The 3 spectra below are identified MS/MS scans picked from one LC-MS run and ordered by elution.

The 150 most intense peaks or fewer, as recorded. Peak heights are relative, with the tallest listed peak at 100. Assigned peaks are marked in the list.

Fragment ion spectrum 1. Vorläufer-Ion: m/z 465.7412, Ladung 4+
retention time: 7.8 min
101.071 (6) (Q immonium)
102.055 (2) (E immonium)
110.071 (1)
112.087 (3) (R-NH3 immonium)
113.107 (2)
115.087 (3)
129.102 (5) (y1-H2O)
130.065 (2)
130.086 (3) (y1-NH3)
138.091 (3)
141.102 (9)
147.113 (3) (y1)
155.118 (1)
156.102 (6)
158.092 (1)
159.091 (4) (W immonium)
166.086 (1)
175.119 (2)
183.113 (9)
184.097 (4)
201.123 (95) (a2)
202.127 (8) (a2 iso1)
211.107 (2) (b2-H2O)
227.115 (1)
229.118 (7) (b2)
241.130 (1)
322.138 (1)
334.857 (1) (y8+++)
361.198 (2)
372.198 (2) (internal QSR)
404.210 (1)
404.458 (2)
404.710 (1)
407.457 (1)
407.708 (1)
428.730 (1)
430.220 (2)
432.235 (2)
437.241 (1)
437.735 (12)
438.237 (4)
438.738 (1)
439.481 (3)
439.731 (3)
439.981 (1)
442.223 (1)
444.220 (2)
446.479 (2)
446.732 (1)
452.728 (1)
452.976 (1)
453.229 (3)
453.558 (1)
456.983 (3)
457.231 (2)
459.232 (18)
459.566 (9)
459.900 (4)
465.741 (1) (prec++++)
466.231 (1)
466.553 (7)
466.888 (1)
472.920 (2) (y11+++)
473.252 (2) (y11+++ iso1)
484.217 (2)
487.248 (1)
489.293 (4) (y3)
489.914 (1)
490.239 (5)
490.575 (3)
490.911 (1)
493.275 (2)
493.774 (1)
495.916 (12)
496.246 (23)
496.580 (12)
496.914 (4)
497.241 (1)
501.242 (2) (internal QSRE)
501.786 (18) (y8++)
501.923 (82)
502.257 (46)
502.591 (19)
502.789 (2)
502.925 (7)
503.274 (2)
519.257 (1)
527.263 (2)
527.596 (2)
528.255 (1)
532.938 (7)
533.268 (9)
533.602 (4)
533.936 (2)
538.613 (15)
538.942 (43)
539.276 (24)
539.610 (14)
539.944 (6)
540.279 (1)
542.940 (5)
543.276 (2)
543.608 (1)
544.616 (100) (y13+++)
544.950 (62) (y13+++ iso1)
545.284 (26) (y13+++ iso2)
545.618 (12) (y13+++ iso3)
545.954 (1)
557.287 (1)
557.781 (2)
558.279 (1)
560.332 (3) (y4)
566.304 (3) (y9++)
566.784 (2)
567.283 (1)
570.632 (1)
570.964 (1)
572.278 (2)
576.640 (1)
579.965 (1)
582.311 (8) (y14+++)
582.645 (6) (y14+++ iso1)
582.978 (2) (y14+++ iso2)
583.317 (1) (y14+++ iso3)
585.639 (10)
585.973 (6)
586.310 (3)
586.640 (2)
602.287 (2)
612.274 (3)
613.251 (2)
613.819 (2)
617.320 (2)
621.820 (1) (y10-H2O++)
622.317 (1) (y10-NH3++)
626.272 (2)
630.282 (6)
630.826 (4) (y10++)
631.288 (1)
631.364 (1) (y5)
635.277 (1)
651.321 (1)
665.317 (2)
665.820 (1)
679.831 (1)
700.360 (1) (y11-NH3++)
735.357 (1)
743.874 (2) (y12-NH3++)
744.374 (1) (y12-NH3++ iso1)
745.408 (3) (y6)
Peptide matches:
- DLQSREETRNAAWRK (high)
Mods: none; Chemical formula: C77H126N28O26; Theoretical neutral mass: 1858.9398 Da; Precursor error: -2.2 ppm; Protein match: Protein NipSnap homolog 1 (NIPSNAP1, Q9BPW8)

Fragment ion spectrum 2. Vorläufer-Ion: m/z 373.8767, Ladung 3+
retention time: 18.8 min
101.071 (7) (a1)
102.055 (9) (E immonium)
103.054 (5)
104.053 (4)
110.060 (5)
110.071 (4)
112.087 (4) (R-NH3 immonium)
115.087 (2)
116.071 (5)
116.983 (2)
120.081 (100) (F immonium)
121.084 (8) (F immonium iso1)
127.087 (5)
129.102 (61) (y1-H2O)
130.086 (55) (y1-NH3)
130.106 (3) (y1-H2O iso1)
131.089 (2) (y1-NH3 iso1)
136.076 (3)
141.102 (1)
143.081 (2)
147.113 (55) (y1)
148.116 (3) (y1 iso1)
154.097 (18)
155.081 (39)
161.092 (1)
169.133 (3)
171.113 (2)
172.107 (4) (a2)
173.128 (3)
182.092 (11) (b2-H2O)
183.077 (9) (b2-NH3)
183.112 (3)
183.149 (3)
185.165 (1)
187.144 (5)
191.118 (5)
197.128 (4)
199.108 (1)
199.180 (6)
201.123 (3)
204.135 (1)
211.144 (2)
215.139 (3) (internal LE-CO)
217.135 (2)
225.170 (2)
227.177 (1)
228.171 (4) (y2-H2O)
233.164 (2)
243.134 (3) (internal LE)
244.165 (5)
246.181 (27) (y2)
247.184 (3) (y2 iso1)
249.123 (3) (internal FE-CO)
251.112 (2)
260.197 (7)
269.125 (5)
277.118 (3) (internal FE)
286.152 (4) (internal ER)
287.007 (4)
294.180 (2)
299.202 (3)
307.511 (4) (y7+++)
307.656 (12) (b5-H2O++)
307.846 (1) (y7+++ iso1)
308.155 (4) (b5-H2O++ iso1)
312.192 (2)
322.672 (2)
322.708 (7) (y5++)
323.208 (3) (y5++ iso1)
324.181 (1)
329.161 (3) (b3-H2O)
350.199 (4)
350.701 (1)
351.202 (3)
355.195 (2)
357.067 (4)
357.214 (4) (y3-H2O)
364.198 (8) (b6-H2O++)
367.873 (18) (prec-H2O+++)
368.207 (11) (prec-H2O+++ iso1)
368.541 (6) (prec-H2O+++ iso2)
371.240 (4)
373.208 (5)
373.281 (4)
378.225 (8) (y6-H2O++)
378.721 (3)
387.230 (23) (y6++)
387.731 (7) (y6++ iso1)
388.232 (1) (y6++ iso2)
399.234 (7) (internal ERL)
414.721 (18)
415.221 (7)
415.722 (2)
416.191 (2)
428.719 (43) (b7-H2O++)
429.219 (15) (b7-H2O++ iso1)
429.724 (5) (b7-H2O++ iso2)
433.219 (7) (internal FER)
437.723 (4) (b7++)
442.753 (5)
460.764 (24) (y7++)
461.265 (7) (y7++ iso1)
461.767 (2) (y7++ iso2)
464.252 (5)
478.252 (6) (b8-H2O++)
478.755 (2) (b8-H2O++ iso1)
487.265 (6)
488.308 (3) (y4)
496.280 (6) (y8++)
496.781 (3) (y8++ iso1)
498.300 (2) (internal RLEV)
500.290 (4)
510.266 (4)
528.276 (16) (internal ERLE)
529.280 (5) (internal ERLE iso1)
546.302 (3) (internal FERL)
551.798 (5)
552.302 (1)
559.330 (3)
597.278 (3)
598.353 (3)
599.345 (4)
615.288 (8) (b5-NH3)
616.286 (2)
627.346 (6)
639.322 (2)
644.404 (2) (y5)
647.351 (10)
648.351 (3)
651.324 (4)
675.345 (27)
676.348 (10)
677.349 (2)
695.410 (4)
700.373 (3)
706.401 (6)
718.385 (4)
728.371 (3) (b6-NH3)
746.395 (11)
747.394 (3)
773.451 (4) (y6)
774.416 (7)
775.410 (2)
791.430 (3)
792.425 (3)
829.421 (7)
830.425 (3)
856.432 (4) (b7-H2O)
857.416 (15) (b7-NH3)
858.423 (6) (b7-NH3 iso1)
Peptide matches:
- QAFERLEVK (high)
Mods: none; Chemical formula: C50H82N14O15; Theoretical neutral mass: 1118.6084 Da; Precursor error: -0.1 ppm; Protein match: Threonine--tRNA ligase 1, cytoplasmic (TARS1, P26639)

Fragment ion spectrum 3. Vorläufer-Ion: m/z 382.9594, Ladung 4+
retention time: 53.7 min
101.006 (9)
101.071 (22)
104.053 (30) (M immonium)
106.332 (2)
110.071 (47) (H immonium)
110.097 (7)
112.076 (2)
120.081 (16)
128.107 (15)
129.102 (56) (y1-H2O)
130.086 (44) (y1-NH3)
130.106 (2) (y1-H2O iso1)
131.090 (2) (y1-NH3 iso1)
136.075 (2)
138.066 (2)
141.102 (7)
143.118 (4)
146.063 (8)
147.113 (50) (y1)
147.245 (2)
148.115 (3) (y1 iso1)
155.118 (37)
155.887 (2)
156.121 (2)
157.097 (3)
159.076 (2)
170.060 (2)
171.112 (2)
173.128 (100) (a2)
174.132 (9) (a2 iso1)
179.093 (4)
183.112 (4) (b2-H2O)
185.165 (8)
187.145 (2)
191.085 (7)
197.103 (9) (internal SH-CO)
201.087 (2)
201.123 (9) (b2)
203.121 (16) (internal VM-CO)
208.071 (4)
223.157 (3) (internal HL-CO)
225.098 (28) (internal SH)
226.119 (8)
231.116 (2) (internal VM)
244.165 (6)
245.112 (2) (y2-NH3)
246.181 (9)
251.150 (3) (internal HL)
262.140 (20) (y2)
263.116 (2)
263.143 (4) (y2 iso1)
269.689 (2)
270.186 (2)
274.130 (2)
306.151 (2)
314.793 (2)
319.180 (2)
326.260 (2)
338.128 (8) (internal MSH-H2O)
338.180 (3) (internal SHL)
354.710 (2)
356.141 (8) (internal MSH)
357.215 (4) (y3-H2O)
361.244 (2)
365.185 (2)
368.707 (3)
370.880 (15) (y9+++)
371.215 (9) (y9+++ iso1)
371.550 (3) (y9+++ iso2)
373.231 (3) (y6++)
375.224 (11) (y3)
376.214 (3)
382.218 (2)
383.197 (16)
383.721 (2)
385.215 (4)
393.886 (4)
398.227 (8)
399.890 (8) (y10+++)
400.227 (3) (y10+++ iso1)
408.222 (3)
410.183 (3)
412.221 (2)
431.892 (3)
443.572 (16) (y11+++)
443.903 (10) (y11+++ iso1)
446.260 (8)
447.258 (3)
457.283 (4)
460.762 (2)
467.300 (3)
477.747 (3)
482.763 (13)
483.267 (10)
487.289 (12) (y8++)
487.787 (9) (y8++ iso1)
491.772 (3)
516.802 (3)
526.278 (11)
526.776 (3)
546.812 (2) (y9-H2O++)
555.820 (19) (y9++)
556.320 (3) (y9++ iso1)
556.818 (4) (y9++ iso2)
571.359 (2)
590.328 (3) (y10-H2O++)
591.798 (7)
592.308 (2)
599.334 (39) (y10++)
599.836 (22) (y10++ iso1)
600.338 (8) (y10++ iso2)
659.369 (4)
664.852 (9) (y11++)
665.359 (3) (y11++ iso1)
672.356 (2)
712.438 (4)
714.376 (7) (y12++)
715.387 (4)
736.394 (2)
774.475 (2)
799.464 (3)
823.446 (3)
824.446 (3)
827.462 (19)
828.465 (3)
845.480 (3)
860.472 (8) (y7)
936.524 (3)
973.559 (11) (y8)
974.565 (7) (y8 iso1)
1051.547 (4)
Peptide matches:
- TVMSHLDRTILDK (high)
Mods: none; Chemical formula: C65H113N19O21S; Theoretical neutral mass: 1527.8079 Da; Precursor error: +0.4 ppm; Protein match: N-acetyltaurine hydrolase (PTER, Q96BW5)

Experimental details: Material from Homo sapiens was analysed. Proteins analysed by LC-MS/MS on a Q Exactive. Recorded for this sample: method: Q Exactive, LC-MS/MS. Digestion protease: trypsin. Precursor fragmentation: HCD.